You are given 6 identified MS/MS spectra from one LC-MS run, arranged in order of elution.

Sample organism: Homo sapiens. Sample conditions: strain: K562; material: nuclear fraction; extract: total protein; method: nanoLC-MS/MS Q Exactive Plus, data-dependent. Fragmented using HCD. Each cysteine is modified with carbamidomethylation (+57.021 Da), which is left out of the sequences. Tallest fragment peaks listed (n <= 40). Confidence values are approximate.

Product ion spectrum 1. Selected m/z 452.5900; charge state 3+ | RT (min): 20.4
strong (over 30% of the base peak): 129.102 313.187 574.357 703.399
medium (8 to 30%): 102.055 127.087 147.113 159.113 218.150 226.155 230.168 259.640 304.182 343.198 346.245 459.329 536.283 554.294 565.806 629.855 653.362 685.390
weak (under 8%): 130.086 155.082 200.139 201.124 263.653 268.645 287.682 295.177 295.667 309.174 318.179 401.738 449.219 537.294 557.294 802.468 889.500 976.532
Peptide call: PKGPSSVEDIKAK [99%]
Molecular formula: C59H102N16O20
Identified fragments:
- y1, 147.113
- y2, 218.150
- y3, 346.245
- y4, 459.329
- y4 2+, 230.168
- y5, 574.357
- y5 2+, 287.682
- y6, 703.399
- y7, 802.468
- y7 2+, 401.738
- y8, 889.500
- y9, 976.532
- y10 2+, 537.294
- y11 2+, 565.806
- y12 2+, 629.855
- b2, 226.155
- b6, 554.294
- b7, 653.362
- b9 2+, 449.219
- y1-H2O, 129.102
- y1-NH3, 130.086
- y2-H2O, 200.139
- y2-NH3, 201.124
- y6-H2O, 685.390
- y6-H2O 2+, 343.198
- y11-NH3 2+, 557.294
- b6-H2O, 536.283
- b6-H2O 2+, 268.645
- b7-H2O 2+, 318.179
- int. GP-CO, 127.087
- int. GP, 155.082
- immonium E, 102.055

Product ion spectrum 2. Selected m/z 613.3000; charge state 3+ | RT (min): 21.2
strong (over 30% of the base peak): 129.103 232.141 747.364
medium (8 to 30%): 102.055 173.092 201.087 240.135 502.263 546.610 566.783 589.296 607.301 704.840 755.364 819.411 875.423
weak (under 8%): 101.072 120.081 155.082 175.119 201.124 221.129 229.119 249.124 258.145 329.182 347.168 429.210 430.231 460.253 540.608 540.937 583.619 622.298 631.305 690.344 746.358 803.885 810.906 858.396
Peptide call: AEKTFEEKQGTEIDGR [99%]
Molecular formula: C77H124N22O30
Identified fragments:
- y1, 175.119
- y2, 232.141
- y3, 347.168
- y4, 460.253
- y5, 589.296
- y6, 690.344
- y7, 747.364
- y8, 875.423
- y9 2+, 502.263
- y10 2+, 566.783
- y11 2+, 631.305
- y12 2+, 704.840
- y13 2+, 755.364
- y14 2+, 819.411
- y14 3+, 546.610
- b2, 201.087
- b3, 329.182
- b4, 430.231
- b14 2+, 803.885
- y8-NH3, 858.396
- y8-H2O 2+, 429.210
- y11-H2O 2+, 622.298
- a2, 173.092
- p-H2O 3+, 607.301
- int. ID-CO, 201.124
- int. TF-CO, 221.129
- int. ID, 229.119
- int. EK-H2O, 240.135
- int. TF, 249.124
- int. EK, 258.145
- immonium Q, 101.072
- immonium E, 102.055
- immonium F, 120.081

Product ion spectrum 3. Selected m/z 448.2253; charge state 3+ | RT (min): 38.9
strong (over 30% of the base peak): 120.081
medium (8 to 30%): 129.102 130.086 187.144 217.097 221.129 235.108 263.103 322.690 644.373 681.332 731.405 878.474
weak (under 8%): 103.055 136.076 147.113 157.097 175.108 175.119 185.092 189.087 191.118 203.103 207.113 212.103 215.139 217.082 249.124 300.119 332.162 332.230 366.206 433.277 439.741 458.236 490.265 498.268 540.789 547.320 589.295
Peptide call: FDTTFSPNTGKK [99%]
Molecular formula: C60H91N15O20
Identified fragments:
- y1, 147.113
- y3, 332.230
- y4, 433.277
- y5, 547.320
- y6, 644.373
- y6 2+, 322.690
- y7, 731.405
- y7 2+, 366.206
- y8, 878.474
- y8 2+, 439.741
- y9 2+, 490.265
- y10 2+, 540.789
- b2, 263.103
- y1-H2O, 129.102
- y1-NH3, 130.086
- y11-H2O 2+, 589.295
- a2, 235.108
- int. SP-CO, 157.097
- int. TT-CO, 175.108
- int. SP, 185.092
- int. DT-CO, 189.087
- int. TT, 203.103
- int. PN, 212.103
- int. DT, 217.082
- int. TF-CO, 221.129
- int. TF, 249.124
- int. FSP, 332.162
- int. PNTGK, 498.268
- immonium F, 120.081

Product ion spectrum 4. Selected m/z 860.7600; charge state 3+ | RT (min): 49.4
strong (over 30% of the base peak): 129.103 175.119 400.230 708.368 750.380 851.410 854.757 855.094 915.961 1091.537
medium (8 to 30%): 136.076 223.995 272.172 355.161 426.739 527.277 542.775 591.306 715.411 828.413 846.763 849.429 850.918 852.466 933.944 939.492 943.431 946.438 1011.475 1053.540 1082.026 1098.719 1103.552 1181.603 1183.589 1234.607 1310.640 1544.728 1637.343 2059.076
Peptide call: PPLQQEGPPTGPAEGANSHTTLPQR [90%]
Molecular formula: C110H174N34O38
Identified fragments:
- y1, 175.119
- y3, 400.230
- y6, 715.411
- y7, 852.466
- y7 2+, 426.739
- y9, 1053.540
- y9 2+, 527.277
- y11, 1181.603
- y11 2+, 591.306
- y12, 1310.640
- y18 2+, 915.961
- y24 3+, 828.413
- b7, 750.380
- b22-H2O 2+, 1082.026
- p-H2O 3+, 854.757
- p-NH3 3+, 855.094
- int. GPAE, 355.161

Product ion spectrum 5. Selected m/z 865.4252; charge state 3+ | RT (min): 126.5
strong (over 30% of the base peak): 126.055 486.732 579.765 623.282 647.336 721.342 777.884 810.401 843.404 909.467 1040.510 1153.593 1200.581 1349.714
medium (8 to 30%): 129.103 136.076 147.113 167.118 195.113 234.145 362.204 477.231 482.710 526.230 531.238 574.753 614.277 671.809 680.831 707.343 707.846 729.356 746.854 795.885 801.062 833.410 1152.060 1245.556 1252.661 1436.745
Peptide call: PPPPEYGPHADSPVLMVYGLDQSK [99%]
Molecular formula: C118H176N28O36S
Identified fragments:
- y1, 147.113
- y2, 234.145
- y3, 362.204
- y4, 477.231
- y6, 647.336
- y7, 810.401
- y8, 909.467
- y9, 1040.510
- y10, 1153.593
- y11, 1252.661
- y12, 1349.714
- y13, 1436.745
- y21 2+, 1152.060
- y22 2+, 1200.581
- b2, 195.113
- b9 2+, 486.732
- b11 2+, 579.765
- b12, 1245.556
- b12 2+, 623.282
- b13 2+, 671.809
- b14 2+, 721.342
- b15 2+, 777.884
- b16 2+, 843.404
- y1-H2O, 129.103
- b12-H2O 2+, 614.277
- a2, 167.118
- immonium Y, 136.076

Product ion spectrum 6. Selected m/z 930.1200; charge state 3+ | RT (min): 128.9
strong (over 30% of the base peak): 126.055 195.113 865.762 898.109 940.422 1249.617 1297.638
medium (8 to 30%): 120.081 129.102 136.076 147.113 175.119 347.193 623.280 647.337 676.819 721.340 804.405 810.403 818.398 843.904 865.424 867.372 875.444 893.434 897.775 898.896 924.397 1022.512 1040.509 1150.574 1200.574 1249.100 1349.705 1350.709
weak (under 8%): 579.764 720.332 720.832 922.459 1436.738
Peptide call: PPPPPPEYGPHADSPVLMVYGLDQSK [90%]
Molecular formula: C128H190N30O38S
Identified fragments:
- y1, 147.113
- y6, 647.337
- y7, 810.403
- y9, 1040.509
- y12, 1349.705
- y13, 1436.738
- y22 2+, 1200.574
- y23 2+, 1249.100
- y24 2+, 1297.638
- y24 3+, 865.424
- y25 3+, 897.775
- b2, 195.113
- b8, 875.444
- b13 2+, 676.819
- b14 2+, 720.332
- b16 2+, 818.398
- y1-H2O, 129.102
- y9-H2O, 1022.512
- immonium Y, 136.076
- b14 2+ 13C, 720.832
- b14 2+ 13C2, 721.340
- y24 3+ 13C, 865.762
- y25 3+ 13C, 898.109
- y12 13C, 1350.709